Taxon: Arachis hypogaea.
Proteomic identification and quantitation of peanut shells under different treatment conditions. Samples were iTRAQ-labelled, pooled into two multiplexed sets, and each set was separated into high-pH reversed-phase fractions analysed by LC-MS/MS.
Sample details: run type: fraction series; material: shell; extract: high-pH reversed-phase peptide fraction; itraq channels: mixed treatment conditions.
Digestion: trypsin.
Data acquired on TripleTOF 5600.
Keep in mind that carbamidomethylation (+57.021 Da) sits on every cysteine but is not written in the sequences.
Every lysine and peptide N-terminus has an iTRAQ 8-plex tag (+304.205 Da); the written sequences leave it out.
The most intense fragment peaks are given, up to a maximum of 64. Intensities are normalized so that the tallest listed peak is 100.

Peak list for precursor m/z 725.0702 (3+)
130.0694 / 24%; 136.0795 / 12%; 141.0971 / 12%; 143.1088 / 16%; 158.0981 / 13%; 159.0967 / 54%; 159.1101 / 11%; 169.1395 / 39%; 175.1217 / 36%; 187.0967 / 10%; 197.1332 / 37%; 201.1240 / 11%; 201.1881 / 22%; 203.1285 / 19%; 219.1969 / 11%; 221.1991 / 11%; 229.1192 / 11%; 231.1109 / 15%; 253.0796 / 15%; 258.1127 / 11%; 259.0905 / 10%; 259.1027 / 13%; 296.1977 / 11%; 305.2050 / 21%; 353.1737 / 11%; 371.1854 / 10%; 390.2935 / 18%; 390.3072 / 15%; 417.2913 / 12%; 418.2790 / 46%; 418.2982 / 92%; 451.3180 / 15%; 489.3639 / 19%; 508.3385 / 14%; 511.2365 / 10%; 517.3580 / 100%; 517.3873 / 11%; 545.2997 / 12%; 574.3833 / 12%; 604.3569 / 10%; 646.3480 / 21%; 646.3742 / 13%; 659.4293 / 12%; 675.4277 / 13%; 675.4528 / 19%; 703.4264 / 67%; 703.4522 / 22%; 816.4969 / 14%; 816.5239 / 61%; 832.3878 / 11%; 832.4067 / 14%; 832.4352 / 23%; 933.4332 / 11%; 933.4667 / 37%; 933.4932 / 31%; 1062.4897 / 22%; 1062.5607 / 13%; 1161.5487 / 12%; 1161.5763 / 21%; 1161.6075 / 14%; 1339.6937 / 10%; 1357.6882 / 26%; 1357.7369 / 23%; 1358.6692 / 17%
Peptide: IVWIPVVETWTEQLR (prob. 0.99)
PTMs: only the fixed ones
Elemental formula: C96[13C]7H161N24[15N]O26
Precursor mass error: -16.6 ppm
Intensity explained: 38%
Backbone bonds with an ion: 10 of 14
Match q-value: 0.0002
Precursor neutral mass: 2172.189 Da
Order not shown by the fragments: P5-V6, V7-E8, E12-L14
Peaks accounted for: 517.3580 (b2), 418.2982 (b1), 816.5239 (b4), 933.4667 (y7), 175.1217 (y1), 1357.6882 (y11), 832.4352 (y6), 703.4522 (b3), 1161.5763 (y9), 646.3480 (y5), 675.4528 (a3), 489.3639 (a2), 390.3072 (a1), 545.2997 (y4), 296.1977 (int PVV), 1339.6937 (y11-H2O)